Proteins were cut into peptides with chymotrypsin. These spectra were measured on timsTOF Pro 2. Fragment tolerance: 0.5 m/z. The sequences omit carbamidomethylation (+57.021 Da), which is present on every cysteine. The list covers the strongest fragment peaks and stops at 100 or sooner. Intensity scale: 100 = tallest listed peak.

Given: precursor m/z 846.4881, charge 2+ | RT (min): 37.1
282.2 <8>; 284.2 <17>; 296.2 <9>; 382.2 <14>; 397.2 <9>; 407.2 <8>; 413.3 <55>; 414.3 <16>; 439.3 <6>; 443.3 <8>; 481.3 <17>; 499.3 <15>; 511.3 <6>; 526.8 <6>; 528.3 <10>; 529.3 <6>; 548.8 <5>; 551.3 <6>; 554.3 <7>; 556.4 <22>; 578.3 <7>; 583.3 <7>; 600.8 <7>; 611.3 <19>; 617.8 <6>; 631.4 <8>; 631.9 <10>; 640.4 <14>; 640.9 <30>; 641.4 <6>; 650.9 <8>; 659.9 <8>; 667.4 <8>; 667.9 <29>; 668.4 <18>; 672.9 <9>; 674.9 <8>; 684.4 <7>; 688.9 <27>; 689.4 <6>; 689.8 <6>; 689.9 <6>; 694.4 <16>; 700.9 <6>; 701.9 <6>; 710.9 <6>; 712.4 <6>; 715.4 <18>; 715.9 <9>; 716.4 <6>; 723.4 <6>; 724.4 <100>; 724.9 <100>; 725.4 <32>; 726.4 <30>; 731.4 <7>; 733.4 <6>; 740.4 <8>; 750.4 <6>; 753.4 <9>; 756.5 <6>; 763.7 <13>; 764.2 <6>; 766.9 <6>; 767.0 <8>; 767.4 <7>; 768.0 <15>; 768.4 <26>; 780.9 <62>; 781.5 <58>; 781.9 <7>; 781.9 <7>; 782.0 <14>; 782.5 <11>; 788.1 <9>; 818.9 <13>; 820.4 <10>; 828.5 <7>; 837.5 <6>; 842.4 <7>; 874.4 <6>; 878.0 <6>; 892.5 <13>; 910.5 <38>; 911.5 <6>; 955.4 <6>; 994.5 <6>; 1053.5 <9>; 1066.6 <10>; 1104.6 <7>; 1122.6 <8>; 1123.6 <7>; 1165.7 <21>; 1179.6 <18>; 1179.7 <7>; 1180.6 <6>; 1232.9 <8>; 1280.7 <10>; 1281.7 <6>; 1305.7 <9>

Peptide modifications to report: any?
None to report.

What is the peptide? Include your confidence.
IIGATNRPDIIDPAIL (99%)

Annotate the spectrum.
284.2 -> b3 | 413.3 -> y4 | 414.3 -> y4 isotope | 528.3 -> y5 | 724.4 -> b14++ or y14-H2O++ | 733.4 -> y14++ | 780.9 -> b15++ or y15-H2O++ | 837.5 -> precursor-H2O++ | 1104.6 -> y10-H2O | 1122.6 -> y10 | 1123.6 -> y10 isotope

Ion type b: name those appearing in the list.
b3.